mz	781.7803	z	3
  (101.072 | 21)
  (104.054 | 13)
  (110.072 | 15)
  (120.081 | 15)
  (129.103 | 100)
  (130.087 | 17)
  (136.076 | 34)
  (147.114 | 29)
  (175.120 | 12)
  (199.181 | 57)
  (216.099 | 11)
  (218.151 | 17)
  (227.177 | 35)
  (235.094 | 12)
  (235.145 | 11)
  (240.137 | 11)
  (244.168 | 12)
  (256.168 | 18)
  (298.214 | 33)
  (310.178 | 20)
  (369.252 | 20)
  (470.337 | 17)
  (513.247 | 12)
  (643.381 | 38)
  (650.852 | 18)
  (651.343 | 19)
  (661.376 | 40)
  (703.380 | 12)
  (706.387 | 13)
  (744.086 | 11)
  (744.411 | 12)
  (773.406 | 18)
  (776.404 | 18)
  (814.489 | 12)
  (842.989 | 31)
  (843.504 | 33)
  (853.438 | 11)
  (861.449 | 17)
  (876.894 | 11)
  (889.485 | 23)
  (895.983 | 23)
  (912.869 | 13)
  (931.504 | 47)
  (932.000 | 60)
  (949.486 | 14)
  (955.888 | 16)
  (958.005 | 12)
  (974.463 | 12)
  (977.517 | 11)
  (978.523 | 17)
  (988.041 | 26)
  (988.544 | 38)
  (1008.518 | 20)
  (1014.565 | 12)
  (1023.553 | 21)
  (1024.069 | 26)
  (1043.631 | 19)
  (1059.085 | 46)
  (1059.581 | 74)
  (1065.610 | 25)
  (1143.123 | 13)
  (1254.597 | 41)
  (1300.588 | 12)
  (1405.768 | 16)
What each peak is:
147.114: y1
218.151: y2
1043.631: y9
703.380: y12++
895.983: y16++
931.504: y17++
988.041: y18++
1023.553: y19++
1059.085: y20++
706.387: y20+++
744.086: y21+++
227.177: b2
298.214: b3
369.252: b4
650.852: b13++
129.103: y1-H2O
130.087: y1-NH3
199.181: a2
256.168: int LAA
101.072: imm(Q)
120.081: imm(F)
932.000: y17++ isotope
988.544: y18++ isotope
1059.581: y20++ isotope
Possible peptides:
1. LLAALAAEGKPQDPLFQQIVAK and a sodium ion in place of a proton (+21.982 Da), position not fixed by the fragments - low, 40%
2. something else - low, 60%

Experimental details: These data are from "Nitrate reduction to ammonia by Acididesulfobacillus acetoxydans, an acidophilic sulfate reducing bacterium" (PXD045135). Taxonomy: Acididesulfobacillus acetoxydans. Experimental condition: strain: DSM 29876; material: cells; medium: anoxic basal medium with glycerol and yeast extract; time: mid-exponential phase; treatment: nitrate as electron acceptor (20 mM nitrate). Cleavage enzyme: trypsin. MS2 spectra: HCD, acquired on Orbitrap Exploris 480.